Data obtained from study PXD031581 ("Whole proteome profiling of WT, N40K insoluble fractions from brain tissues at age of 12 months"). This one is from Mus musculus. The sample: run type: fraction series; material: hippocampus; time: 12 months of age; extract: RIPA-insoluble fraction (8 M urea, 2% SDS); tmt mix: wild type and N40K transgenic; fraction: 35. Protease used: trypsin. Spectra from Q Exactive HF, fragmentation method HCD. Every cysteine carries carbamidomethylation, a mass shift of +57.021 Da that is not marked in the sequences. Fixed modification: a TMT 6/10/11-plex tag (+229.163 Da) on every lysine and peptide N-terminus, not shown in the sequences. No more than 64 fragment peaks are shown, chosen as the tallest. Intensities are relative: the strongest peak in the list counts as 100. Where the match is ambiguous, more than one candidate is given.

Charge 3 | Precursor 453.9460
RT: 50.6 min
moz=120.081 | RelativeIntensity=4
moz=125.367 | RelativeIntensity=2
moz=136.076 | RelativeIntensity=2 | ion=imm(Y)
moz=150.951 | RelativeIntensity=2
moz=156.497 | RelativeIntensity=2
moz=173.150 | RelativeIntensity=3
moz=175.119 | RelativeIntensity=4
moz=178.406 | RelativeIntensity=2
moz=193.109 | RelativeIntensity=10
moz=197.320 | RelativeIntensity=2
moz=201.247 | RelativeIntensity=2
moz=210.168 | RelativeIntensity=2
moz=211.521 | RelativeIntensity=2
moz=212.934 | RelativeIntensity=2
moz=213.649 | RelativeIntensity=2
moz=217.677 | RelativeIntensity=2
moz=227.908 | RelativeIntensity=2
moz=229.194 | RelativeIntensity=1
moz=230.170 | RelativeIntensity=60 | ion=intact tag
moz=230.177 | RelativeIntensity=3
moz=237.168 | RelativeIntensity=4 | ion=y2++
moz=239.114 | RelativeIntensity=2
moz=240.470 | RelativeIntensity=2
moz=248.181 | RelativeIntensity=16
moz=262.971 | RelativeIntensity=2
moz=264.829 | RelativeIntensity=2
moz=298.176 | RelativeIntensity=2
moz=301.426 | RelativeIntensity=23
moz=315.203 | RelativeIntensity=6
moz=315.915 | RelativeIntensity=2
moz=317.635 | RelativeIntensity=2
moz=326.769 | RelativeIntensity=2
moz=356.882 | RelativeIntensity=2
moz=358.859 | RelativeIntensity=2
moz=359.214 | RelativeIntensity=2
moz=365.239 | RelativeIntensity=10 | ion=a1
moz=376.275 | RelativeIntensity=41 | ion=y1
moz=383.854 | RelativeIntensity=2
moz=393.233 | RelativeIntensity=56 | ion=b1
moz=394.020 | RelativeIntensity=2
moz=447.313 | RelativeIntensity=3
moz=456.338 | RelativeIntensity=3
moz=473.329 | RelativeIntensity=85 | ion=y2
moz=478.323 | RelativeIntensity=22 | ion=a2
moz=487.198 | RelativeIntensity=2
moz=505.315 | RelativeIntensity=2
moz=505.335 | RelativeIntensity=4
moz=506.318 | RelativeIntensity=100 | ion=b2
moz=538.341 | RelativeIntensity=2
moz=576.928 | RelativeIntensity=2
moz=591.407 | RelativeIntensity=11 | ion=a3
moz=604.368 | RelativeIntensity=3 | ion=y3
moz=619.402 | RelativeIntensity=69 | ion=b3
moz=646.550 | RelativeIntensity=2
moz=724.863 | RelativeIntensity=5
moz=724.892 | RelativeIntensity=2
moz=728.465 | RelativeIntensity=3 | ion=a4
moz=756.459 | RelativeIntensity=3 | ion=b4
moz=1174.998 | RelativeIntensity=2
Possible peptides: {"YIIHMPK": "high"}
Modified residues: only the fixed ones
Molecular formula: C59[13C]8H108N12[15N]2O13S
Calculated mass: 1358.8150 Da
Mass error: +0.9 ppm
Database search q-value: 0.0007
Neutral mass: 1358.816 Da